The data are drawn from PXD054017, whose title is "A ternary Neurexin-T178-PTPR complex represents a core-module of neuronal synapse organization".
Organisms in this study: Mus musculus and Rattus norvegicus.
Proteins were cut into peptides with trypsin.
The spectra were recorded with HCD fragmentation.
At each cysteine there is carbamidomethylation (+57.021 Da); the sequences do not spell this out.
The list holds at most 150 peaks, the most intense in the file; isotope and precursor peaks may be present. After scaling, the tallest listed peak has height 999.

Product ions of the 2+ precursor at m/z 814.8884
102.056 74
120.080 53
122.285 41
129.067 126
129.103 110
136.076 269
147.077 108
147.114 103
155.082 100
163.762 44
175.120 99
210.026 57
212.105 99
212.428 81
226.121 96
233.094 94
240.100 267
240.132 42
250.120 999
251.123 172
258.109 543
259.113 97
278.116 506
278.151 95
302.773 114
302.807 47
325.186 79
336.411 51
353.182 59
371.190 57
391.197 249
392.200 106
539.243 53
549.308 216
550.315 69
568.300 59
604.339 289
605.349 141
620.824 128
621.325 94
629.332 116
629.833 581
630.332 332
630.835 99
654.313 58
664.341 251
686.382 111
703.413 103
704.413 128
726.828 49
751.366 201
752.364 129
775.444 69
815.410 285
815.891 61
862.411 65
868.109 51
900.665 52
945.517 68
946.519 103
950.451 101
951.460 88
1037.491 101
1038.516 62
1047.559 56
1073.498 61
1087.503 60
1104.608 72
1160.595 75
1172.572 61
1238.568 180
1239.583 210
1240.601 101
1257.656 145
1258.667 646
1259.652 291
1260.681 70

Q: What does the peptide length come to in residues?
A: Residue count: 15.

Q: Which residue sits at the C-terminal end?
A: That is lysine (K).

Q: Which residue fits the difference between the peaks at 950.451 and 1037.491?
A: Difference 87.040, in line with serine (S) (residue mass 87.032).

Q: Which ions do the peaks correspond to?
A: 129.103 -> y1-H2O, 136.076 -> imm(Y), 147.114 -> y1, 250.120 -> a2, 251.123 -> a2+i, 278.116 -> b2, 278.151 -> y2, 391.197 -> b3, 392.200 -> b3+i, 549.308 -> y5, 550.315 -> y5+i, 664.341 -> y6, 751.366 -> y7, 752.364 -> y7+i, 862.411 -> y8-NH3, 950.451 -> y9, 951.460 -> y9+i, 1037.491 -> y10, 1238.568 -> y12

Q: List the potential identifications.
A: NYISNSAQSN[Deamidated]GTLMK
Estimated confidence: secure, 99%

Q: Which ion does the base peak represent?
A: m/z 250.120 corresponds to a2, i.e. the first 2 residues (NY), charge 1+, minus CO.

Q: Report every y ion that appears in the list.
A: y1, y2, y5, y6, y7, y9, y10 and y12.